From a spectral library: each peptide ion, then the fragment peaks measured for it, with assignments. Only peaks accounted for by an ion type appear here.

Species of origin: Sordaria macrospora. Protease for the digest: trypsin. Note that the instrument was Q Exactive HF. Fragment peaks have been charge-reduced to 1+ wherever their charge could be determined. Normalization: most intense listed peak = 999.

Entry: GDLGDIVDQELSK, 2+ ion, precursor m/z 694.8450
101.072 77 imm(Q)
129.102 184 y1-H2O
147.113 171 y1
171.113 111 int. LG
173.055 88 b2
173.129 113 int. LS-CO
201.124 256 int. LS
229.119 149 int. DL
234.145 216 y2
258.145 98 a3
286.140 637 b3
343.161 118 b4
347.229 159 y3
373.136 116 int. DQE
440.173 165 b5-H2O
458.187 246 b5
476.272 110 y4
571.273 164 b6
604.332 215 y5
719.358 710 y6
818.427 999 y7
931.510 444 y8
1046.539 293 y9
1103.558 742 y10
Estimated confidence: very likely

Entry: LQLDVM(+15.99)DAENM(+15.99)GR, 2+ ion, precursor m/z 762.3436
175.119 133 y1
225.123 244 b2-NH3
232.141 204 y2
242.150 999 b2
493.218 147 y4
693.297 208 y6
808.326 265 y7
891.359 238 y8-CH4SO
955.364 288 y8
990.428 212 y9-CH4SO
1054.419 159 y9
1105.452 263 y10-CH4SO
1169.459 251 y10
1218.538 508 y11-CH4SO
1282.543 256 y11
Estimated confidence: near certain

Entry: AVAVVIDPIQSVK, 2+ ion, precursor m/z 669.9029
129.102 104 y1-H2O
143.118 556 a2
147.113 91 y1
171.113 752 b2
171.149 83 int. VV-CO
185.165 100 int. VI-CO
199.145 71 int. VV
213.160 75 int. VI
242.150 999 b3
270.180 278 int. VAV
313.224 273 a4
328.186 75 int. VID
333.213 83 y3
339.203 155 int. PIQ
341.219 564 b4
440.288 90 b5
461.272 143 y4
786.438 438 y7
899.522 665 y8
998.591 709 y9
1097.666 128 y10
1168.698 187 y11
Estimated confidence: near certain

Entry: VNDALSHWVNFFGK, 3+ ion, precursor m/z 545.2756
120.081 999 imm(F)
129.103 407 y1-H2O
130.086 239 y1-NH3
147.113 302 y1
159.092 223 imm(W)
186.124 321 a2
204.135 823 y2
214.119 279 b2
225.099 281 int. SH
230.078 466 int. ND
301.115 546 int. NDA
351.204 704 y3
498.273 257 y4
561.286 285 y9++
595.292 198 y5-NH3
612.316 683 y5
710.860 223 y12++
711.380 680 y6
759.364 223 y13-NH3++
897.467 974 y7
923.439 252 b8
1034.525 803 y8
1121.548 489 y9
1305.672 267 y11
1534.748 504 y13
Estimated confidence: near certain

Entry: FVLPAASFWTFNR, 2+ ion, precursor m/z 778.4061
120.081 340 imm(F)
141.103 117 int. PA-CO
159.092 80 imm(W)
169.098 163 int. PA
175.120 94 y1
211.144 41 int. LP
219.150 421 a2
240.135 105 int. PAA
247.145 444 b2
327.167 61 int. PAAS
537.281 69 y4
598.801 120 y10++
723.361 185 y5
870.427 154 y6
957.458 260 y7
1028.499 292 y8
1099.537 292 y9
1178.576 70 y10-H2O
1179.564 37 y10-NH3
1196.587 999 y10
1309.675 74 y11
Estimated confidence: near certain